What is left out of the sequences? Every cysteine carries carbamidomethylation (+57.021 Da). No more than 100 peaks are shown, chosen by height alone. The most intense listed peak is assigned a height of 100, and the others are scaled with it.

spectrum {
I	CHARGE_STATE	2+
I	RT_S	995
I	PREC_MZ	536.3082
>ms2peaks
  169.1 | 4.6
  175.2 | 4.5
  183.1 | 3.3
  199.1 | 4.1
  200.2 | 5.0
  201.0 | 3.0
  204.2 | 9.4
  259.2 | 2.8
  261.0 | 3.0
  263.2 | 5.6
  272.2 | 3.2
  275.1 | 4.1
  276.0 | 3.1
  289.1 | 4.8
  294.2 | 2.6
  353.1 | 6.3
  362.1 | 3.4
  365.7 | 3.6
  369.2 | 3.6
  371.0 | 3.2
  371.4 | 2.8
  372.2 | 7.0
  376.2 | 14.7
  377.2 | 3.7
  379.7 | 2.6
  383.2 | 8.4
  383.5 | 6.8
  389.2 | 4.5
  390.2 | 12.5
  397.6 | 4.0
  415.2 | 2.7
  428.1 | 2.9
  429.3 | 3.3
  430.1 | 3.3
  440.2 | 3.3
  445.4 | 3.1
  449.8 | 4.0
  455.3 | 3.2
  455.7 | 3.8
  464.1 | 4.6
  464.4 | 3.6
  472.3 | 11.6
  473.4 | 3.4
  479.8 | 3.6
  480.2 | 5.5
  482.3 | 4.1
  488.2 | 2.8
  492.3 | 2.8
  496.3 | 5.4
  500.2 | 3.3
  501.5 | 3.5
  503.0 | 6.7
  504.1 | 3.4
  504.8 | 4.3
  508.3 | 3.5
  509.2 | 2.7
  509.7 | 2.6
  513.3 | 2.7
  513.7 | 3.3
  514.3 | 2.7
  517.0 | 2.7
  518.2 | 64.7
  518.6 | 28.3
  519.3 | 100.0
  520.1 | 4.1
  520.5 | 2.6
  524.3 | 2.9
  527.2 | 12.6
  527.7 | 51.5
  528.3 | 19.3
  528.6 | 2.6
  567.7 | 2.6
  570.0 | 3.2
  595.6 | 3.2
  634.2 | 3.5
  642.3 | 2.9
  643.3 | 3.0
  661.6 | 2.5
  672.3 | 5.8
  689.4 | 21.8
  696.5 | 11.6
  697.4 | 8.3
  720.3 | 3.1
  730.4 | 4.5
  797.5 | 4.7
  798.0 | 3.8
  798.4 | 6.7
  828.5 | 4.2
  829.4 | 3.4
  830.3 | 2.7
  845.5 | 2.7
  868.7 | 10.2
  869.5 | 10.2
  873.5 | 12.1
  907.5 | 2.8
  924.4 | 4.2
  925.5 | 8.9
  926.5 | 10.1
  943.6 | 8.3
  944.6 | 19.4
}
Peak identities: 204.2 y2 | 275.1 y3 | 376.2 y4 | 377.2 y4 isotope | 383.2 b3 | 527.7 prec-18^2 | 689.4 y7 | 696.5 b6 | 797.5 b7 | 845.5 y8 | 868.7 b8 | 907.5 b9-18 | 925.5 b9
Rank 1: IIRPSETAGK
Probability: 0.99
Also possible: none in contention
Modifications: none | Formula: C46H82N14O15 | Calculated monoisotopic mass: 1070.6084 Da | Explained intensity: 21% | Bonds covered: 6 of 9 | Species: Prymnesium parvum | Precursor neutral mass: 1070.602 Da

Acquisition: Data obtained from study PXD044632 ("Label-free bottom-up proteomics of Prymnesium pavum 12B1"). Organism: Prymnesium parvum. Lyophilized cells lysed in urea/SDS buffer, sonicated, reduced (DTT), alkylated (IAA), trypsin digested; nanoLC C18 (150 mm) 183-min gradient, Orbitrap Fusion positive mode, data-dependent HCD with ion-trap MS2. Experimental condition: strain: 12B1; material: lyophilized cell pellet; extract: tryptic peptides (urea/SDS lysate). Proteins were cut into peptides with trypsin. Instrument: Orbitrap Fusion (fragmentation by CID). Expect fragment mass errors of up to 0.5 m/z.